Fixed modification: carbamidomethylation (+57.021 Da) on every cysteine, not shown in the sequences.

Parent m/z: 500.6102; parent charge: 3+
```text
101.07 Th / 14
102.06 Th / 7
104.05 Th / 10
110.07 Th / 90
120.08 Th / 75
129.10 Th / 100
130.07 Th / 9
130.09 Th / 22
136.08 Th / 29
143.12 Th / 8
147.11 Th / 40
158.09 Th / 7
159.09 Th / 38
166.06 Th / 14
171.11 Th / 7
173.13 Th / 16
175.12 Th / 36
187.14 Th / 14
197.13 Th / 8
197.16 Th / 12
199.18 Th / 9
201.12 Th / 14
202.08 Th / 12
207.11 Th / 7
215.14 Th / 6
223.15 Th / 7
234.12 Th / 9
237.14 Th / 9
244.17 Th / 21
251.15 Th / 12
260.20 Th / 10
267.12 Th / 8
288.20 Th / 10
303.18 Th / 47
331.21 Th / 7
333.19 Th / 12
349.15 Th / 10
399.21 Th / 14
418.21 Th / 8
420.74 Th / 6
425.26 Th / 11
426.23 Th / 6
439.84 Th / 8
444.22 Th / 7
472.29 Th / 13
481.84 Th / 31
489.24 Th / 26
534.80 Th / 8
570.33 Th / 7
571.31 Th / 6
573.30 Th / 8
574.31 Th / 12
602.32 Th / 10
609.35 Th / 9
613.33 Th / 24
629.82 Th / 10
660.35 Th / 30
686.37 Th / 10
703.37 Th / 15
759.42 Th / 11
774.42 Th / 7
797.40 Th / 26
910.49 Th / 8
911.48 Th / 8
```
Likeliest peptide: KLSNFLHAQQWK [very high, 99%]
Molecular formula: C70H106N20O17; Error: +2.9 ppm; Explained intensity: 46%; Backbone bonds with an ion: 6 of 11; Organism: Homo sapiens; Neutral mass: 1498.809 Da; Order not shown by the fragments: K1-L2, S3-F5, A8-Q10
Ion assignments:
y1-H2O: 129.10
Imm-H: 110.07
Imm-F: 120.08
y1: 147.11
Imm-W: 159.09
y5: 660.35
y6: 797.40
y1-NH3: 130.09
y6²⁺: 399.21
Imm-Q: 101.07
y2: 333.19
int. SNF: 349.15
y10²⁺: 629.82
y7: 910.49
b5-NH3: 573.30
b7²⁺: 420.74
b4-NH3: 426.23

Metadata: Sample species: Homo sapiens. Recorded for this sample: strain: VCaP; material: prostate cancer cell line. Proteolysis: trypsin. Spectra were acquired by HCD fragmentation; the instrument was Q Exactive Plus.